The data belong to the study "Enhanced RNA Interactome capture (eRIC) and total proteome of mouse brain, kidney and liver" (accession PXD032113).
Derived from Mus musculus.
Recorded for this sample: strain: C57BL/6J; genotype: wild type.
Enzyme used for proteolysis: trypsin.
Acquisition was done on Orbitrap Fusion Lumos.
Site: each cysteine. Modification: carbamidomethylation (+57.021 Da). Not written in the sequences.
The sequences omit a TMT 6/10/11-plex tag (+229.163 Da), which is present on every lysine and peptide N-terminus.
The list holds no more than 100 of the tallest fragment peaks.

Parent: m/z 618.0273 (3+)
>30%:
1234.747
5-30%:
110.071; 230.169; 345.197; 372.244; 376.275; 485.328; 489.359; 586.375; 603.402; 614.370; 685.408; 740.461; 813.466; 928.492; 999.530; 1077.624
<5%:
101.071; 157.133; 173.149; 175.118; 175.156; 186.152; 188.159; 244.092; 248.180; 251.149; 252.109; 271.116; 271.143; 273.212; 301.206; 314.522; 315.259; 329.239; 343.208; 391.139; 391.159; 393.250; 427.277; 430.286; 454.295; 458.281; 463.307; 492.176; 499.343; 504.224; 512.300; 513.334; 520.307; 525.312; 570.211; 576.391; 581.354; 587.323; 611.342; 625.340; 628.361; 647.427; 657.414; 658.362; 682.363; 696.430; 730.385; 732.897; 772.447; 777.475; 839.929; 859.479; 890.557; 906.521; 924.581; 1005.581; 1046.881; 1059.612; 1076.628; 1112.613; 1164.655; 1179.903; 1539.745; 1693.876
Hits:
1) AALEAQN[+0.9840]ALHNIK - confident
Monoisotopic mass: 1851.0620 Da | Cleavages seen: 12 of 12 | Residues the ladder does not order: none
Fragment ions:
ion	m/z
imm Q	101.07
imm H	110.07
intact tag	230.17
a1	273.21
b1	301.21
b2	372.24
y1	376.28
y5^2+	427.28
b3	485.33
y2	489.36
y7^2+	520.31
y3-17	586.38
y3	603.40
y9-17^2+	611.34
b4	614.37
b10^2+	625.34
a5	657.41
b11^2+	682.36
b5	685.41
b12-17^2+	730.39
y4	740.46
b6	813.47
y6	924.58
b7	928.49
b8	999.53
b9	1112.61